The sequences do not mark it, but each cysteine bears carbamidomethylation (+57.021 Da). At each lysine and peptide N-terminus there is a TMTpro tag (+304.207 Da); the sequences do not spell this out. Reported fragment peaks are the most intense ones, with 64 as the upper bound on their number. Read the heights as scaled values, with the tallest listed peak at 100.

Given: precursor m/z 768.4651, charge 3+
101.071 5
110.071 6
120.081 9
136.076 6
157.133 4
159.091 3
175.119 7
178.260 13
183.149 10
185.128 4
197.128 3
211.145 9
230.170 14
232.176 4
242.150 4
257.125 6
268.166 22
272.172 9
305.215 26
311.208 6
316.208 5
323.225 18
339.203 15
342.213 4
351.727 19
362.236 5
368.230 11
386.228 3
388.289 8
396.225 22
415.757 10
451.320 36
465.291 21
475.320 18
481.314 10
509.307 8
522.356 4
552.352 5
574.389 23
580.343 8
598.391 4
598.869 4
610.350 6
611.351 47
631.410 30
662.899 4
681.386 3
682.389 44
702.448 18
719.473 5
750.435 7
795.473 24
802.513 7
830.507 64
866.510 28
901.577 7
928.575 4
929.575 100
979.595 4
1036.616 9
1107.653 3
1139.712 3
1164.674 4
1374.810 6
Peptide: GIVGAQVPLGAGIALACK
Confidence: 0.99
Monoisotopic mass: 2302.3692 Da
Protein: Pyruvate dehydrogenase E1 component subunit alpha, somatic form, mitochondrial (Pdha1, P35486)
Position in protein: 165-182
Measured neutral mass: 2302.373 Da
Termini: one end was not made by the enzyme
Order not shown by the fragments: P8-L9
Fragment annotation:
451.320,y1 +K
611.351,y2 +C
682.389,y3 +A
795.473,y4 +L
866.510,y5 +A
979.595,y6 +I
1036.616,y7 +G
1107.653,y8 +A
1164.674,y9 +G
1374.810,y11 +PL
362.236,b1 +G
475.320,b2 +I
574.389,b3 +V
631.410,b4 +G
702.448,b5 +A
830.507,b6 +Q
929.575,b7 +V
1139.712,b9 +PL
802.513,a6
901.577,a7
157.133,internal-IA-CO
183.149,internal-PL-CO
185.128,internal-IA
197.128,internal-VP
211.145,internal-PL
242.150,internal-LGA
257.125,internal-GAQ
268.166,internal-PLG
339.203,internal-PLGA
396.225,internal-AQVP
509.307,internal-PLGAGI
101.071,imm(Q)
305.215,tag ion

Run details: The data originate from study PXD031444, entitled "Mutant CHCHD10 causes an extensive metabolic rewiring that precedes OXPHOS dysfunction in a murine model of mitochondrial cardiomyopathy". Source species: Mus musculus. Sample conditions: material: heart. Proteolysis: trypsin. Acquisition details: instrument Orbitrap Fusion Lumos, fragmentation HCD.